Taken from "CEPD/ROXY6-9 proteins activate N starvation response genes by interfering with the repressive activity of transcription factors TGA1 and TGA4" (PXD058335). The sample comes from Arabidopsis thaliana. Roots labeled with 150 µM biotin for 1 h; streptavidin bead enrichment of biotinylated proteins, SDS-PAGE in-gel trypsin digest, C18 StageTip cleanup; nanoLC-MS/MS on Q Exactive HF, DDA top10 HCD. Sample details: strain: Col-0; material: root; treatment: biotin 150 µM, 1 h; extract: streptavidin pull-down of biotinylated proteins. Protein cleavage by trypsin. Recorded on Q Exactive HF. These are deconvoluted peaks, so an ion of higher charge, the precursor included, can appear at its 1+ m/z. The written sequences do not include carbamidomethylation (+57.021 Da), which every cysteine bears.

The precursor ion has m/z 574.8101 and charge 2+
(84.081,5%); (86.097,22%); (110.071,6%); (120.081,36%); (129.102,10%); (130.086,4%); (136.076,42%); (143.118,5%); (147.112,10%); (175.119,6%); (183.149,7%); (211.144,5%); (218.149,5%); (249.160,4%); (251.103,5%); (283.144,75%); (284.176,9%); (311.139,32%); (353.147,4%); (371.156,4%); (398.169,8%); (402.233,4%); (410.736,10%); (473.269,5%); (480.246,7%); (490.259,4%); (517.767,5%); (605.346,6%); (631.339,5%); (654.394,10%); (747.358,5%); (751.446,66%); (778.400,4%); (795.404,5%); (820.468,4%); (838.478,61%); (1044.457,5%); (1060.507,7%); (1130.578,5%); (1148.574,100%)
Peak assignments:
  283.14 a2
  751.45 y7
  838.48 y8
  136.08 imm. Y
  120.08 imm. F
  311.14 b2
  86.10 imm. L/I
  129.10 y1-18
  147.11 y1
  410.74 y8-18(2+)
  654.39 y6
  398.17 b3
  110.07 imm. H
  84.08 imm. K-17
  251.10 int YS
  130.09 y1-17
  820.47 y8-18
Matches: {"FYSPGSLLHK": "99%"}
Calculated monoisotopic mass: 1147.6026 Da; Mass error: +2.7 ppm; Matched intensity: 65%; Backbone bonds with an ion: 4 of 9; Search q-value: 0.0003; Residues whose order the peaks leave open: F1-Y2, G5-H9